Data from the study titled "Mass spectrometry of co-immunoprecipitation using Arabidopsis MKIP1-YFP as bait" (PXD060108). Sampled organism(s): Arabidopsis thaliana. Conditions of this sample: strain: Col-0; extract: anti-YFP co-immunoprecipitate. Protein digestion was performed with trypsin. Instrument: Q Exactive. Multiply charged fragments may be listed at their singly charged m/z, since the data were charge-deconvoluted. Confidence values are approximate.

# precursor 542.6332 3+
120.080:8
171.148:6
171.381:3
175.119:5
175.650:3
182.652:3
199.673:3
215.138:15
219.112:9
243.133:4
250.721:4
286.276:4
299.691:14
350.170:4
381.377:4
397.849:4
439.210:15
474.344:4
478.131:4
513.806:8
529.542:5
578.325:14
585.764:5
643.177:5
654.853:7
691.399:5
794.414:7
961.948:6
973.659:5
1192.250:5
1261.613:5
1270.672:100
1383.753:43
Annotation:
* 175.119 = y1 +R
* 299.691 = y5++
* 513.806 = y9++
* 578.325 = y10++ +E
* 1270.672 = y11 +D
* 1383.753 = y12 +I
* 243.133 = b2 +EI
* 215.138 = a2
Match: EIIDESLIDRIPGR
Confidence: 0.90
Theoretical neutral mass: 1624.8784 Da
Intensity explained: 60%
Bonds covered: 6 of 13
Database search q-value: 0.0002
Precursor neutral mass: 1624.878 Da
Stretches of unproven order: E1-I2, S6-D9, R10-G13